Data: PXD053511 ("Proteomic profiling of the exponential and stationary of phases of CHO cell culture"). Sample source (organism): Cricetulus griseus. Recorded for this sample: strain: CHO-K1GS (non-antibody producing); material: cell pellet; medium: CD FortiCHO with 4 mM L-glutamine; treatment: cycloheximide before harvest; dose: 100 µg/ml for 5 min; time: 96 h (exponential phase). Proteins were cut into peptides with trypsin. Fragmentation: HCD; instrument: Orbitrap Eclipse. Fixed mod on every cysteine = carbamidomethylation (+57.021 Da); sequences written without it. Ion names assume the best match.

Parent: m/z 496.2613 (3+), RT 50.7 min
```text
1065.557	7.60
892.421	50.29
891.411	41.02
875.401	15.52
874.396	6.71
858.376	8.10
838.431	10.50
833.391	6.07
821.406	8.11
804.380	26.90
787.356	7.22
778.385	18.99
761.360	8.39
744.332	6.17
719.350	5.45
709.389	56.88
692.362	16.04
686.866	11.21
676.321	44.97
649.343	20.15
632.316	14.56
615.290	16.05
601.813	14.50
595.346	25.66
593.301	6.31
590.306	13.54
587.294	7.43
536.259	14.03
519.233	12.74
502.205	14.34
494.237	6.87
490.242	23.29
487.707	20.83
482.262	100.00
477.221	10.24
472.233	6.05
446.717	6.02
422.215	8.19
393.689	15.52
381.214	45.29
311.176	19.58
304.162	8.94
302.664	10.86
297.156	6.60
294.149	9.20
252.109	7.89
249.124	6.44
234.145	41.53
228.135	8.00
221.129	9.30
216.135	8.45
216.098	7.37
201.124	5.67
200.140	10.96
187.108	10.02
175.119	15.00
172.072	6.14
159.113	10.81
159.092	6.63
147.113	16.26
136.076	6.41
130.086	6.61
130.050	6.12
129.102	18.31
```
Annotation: y1-H2O (129.102); y1-NH3 (130.086); y1 (147.113); b2 (172.072); NL-CO internal (200.140); y2-H2O (216.135); TF-CO internal (221.129); NL internal (228.135); y2 (234.145); TF internal (249.124); HN internal (252.109); y3 (381.214); b4 (422.215); b8++ (446.717); y4 (482.262); HNLE internal (494.237); b5-NH3 (519.233); b5 (536.259); y10-NH3++ (593.301); y5 (595.346); y10++ (601.813); b6-NH3 (632.316); b6 (649.343); y12++ (686.866); y6-NH3 (692.362); y6 (709.389); b7-NH3 (761.360); b7 (778.385); y7-NH3 (821.406); y7 (838.431); b8-NH3 (875.401); b8 (892.421); y9 (1065.557)
Sequence: NGIHNLENITFSK
Confidence: 0.99
Lower-ranked matches: nothing close
Mods: none; Elemental formula: C65H103N19O21; Error: +3.0 ppm; Bond coverage: 12 of 12; Source protein: Proteasome subunit beta (Psmb2, G3H9V0); Location: 186-198; Residues the ladder does not order: none
Probable co-eluting peptide: VSQWWER, charge 2, m/z 495.74; its peaks: y1 (175.119); b2 (187.108); y2 (304.162); y3 (490.242); y4 (676.321); y5 (804.380); y6 (891.411)